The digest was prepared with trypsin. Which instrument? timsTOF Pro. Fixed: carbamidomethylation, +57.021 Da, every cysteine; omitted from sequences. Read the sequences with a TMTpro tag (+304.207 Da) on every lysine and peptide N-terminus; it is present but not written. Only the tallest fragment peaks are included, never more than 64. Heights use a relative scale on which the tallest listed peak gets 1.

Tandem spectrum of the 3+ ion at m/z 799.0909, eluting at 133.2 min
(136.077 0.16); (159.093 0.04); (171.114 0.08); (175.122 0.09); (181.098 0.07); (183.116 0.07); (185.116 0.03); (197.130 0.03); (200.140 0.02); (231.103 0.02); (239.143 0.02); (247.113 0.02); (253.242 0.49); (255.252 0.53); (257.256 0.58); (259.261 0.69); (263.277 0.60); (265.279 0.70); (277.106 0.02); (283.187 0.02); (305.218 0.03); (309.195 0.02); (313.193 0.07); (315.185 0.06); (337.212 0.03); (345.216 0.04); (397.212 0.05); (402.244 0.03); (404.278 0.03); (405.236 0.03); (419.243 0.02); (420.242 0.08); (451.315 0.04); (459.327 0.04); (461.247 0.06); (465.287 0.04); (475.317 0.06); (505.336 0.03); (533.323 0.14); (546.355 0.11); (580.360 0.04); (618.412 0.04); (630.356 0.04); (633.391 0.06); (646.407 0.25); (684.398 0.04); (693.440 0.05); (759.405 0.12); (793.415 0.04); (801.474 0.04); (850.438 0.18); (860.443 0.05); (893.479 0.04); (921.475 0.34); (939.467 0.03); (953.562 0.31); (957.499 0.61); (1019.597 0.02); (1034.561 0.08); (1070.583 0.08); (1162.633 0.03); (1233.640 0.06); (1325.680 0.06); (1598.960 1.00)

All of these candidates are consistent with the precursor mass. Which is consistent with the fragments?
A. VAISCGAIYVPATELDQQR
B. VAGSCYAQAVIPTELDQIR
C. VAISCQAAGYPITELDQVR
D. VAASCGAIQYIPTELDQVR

Choice D (VAASCGAIQYIPTELDQVR). Matched ions (b and y): 3 for A, 3 for B, 12 for C and 18 for D.

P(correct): 99%
Assignments: {"175.122": "y1+", "402.244": "y3+", "630.356": "y5+", "759.405": "y6+", "860.443": "y7+", "957.499": "y8+", "1070.583": "y9+", "1233.640": "y10+", "404.278": "b1+", "475.317": "b2+", "546.355": "b3+", "633.391": "b4+", "793.415": "b5+", "850.438": "b6+", "921.475": "b7+", "1034.561": "b8+", "1162.633": "b9+", "1325.680": "b10+", "893.479": "a7+", "136.077": "imm. Y"}